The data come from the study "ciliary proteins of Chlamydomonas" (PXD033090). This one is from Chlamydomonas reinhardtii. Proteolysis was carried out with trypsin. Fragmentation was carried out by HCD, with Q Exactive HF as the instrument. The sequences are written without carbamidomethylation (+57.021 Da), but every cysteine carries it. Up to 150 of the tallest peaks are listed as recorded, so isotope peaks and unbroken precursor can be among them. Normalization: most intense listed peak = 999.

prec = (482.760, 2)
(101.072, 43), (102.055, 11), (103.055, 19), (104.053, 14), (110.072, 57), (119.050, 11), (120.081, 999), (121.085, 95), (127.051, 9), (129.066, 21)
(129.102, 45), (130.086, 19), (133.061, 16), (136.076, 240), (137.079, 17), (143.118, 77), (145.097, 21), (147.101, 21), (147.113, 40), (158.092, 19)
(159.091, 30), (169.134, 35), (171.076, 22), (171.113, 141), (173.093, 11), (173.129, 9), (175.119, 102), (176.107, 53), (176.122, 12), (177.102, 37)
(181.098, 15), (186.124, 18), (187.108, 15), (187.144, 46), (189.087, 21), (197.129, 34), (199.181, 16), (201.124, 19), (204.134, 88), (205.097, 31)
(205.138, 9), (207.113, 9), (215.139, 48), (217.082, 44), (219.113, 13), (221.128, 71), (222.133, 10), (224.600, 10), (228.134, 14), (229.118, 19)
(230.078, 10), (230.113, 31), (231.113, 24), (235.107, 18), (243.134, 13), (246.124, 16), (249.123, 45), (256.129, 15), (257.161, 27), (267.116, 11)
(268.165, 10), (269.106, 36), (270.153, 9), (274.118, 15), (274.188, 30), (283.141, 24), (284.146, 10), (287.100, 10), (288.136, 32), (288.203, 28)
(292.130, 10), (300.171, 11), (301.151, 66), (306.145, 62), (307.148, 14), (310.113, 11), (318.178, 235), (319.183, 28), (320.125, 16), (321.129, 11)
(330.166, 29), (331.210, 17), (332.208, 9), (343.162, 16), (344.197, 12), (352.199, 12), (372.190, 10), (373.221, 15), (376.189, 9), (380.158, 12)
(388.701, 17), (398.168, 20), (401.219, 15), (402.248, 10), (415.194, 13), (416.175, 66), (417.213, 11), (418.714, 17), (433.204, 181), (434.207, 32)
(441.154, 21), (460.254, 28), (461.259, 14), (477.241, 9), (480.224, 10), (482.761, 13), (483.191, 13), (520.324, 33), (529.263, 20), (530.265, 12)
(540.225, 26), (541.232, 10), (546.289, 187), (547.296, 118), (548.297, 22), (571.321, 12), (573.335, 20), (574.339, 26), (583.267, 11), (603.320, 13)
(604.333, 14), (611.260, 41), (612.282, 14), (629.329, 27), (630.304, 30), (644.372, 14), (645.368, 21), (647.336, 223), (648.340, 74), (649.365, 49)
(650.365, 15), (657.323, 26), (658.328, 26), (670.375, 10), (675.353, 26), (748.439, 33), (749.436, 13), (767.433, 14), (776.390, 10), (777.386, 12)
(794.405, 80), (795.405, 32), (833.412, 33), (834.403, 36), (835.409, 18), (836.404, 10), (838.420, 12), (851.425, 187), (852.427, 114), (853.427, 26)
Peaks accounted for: 147.113 is y1 +K | 204.134 is y2 +G | 433.204 is y4 +DN | 546.289 is y5 +L | 794.405 is y7 +FT | 851.425 is y8 +G | 171.113 is b2 +LG | 318.178 is b3 +F | 647.336 is b6 +TLD | 129.102 is y1-H2O | 130.086 is y1-NH3 | 186.124 is y2-H2O | 187.108 is y2-NH3 | 301.151 is y3-NH3 | 415.194 is y4-H2O | 416.175 is y4-NH3 | 529.263 is y5-NH3 | 630.304 is y6-NH3 | 776.390 is y7-H2O | 777.386 is y7-NH3 | 388.701 is y7-H2O(2+) | 833.412 is y8-H2O | 834.403 is y8-NH3 | 417.213 is y8-H2O(2+) | 300.171 is b3-H2O | 401.219 is b4-H2O | 629.329 is b6-H2O | 143.118 is a2 | 482.761 is p(2+) | 177.102 is GF-CO internal | 187.144 is TL-CO internal | 197.129 is TL-H2O internal | 201.124 is LD-CO internal | 205.097 is GF internal | 215.139 is TL internal | 221.128 is FT-CO internal | 229.118 is LD internal | 230.078 is DN internal | 231.113 is FT-H2O internal | 249.123 is FT internal | 287.100 is DNG internal | 288.136 is GFT-H2O internal | 306.145 is GFT internal | 330.166 is TLD internal | 343.162 is LDN internal | 120.081 is immonium F | 121.085 is immonium F+i | 205.138 is y2+i | 222.133 is FT-CO internal+i | 307.148 is GFT internal+i | 319.183 is b3+i | 434.207 is y4+i | 530.265 is y5-NH3+i | 547.296 is y5+i | 548.297 is y5+2i | 648.340 is b6+i | 795.405 is y7+i | 835.409 is y8-NH3+i | 852.427 is y8+i | 853.427 is y8+2i
ID: LGFTLDNGK
Probability correct: 99%
Alternative assignments: -
Elemental formula: C43H69N11O14
Explained intensity: 67%
Backbone bonds with an ion: 8 of 8
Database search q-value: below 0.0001
Precursor neutral mass: 963.505 Da
Probably co-isolated: GDFAIEVGR (2+), giving 175.119 is y1 | 320.125 is b3 | 331.210 is y3 | 460.254 is y4 | 573.335 is y5 | 644.372 is y6